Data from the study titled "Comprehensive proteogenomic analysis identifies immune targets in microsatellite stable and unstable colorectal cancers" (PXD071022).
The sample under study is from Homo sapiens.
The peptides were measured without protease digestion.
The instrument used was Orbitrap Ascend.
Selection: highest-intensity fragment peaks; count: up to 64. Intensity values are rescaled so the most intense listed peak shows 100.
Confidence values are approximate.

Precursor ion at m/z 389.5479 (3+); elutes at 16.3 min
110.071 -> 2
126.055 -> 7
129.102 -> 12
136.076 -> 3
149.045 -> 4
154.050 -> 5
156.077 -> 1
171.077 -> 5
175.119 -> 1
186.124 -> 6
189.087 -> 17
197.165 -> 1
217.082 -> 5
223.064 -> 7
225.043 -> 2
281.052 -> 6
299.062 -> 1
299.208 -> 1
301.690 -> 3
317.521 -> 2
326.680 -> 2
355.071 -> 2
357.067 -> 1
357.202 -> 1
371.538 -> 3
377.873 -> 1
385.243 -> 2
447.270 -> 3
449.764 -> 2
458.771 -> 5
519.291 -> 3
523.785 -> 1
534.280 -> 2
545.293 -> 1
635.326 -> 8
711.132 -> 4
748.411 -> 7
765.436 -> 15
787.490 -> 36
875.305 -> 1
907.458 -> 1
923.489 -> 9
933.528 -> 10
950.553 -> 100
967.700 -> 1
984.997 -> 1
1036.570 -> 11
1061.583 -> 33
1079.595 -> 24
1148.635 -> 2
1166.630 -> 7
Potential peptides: {"SEGKITGRRY": "99%"}
Monoisotopic mass: 1165.6204 Da | Bond coverage: 5 of 9
Ion assignments: imm. Y 136.076; internal-GK 186.124; a2 189.087; b2 217.082; internal-GKI 299.208; y8³⁺ 317.521; y5²⁺ 326.680; y7²⁺ 447.270; y4-NH3 534.280; y5-NH3 635.326; y6-NH3 748.411; y6 765.436; y8-NH3 933.528; y8 950.553; y9-H2O 1061.583; y9 1079.595; parent 1166.630